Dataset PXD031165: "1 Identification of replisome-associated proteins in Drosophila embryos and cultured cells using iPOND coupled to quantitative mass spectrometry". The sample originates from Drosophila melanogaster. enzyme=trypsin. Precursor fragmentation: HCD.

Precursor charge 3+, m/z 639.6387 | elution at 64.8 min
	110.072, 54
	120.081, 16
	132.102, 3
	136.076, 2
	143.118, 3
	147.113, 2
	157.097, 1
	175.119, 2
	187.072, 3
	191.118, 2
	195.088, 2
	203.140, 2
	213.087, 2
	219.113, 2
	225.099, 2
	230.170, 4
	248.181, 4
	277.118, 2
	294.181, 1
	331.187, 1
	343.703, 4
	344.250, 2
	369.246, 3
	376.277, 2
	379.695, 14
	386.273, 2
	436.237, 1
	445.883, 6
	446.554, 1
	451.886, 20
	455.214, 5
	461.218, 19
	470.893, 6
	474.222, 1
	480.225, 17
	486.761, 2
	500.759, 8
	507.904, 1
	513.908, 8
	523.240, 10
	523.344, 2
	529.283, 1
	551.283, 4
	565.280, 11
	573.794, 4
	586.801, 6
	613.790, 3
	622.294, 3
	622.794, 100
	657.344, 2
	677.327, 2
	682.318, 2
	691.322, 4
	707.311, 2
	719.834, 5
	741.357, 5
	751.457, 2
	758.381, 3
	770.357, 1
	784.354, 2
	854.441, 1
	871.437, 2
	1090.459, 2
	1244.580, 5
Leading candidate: [+229.1629]-RPC[+57.0215]DLEEDHGEFAI
P(correct): 0.99
Precursor mass error: +0.3 ppm
Share of listed intensity explained: 62%
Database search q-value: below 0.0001
Protein match: procollagen-proline 4-dioxygenase (PH4alphaEFB, Q9VA69)
Organism: Drosophila melanogaster
Residues whose order the peaks leave open: P2-D4
Peak annotations: imm(H) at 110.072, imm(F) at 120.081, y1 at 132.102, GE internal at 187.072, FA-CO internal at 191.118, HG internal at 195.088, y2 at 203.140, FA internal at 219.113, tag ion at 230.170, EF internal at 277.118, b4^2 at 379.695, b1 at 386.273, b5^2 at 436.237, b6^2 at 500.759, b7^2 at 565.280, b8-H2O^2 at 613.790, b8^2 at 622.794, b9-H2O^2 at 682.318, b9^2 at 691.322, b10^2 at 719.834, b4-NH3 at 741.357, b4 at 758.381, b11^2 at 784.354, b5-NH3 at 854.441, b8 at 1244.580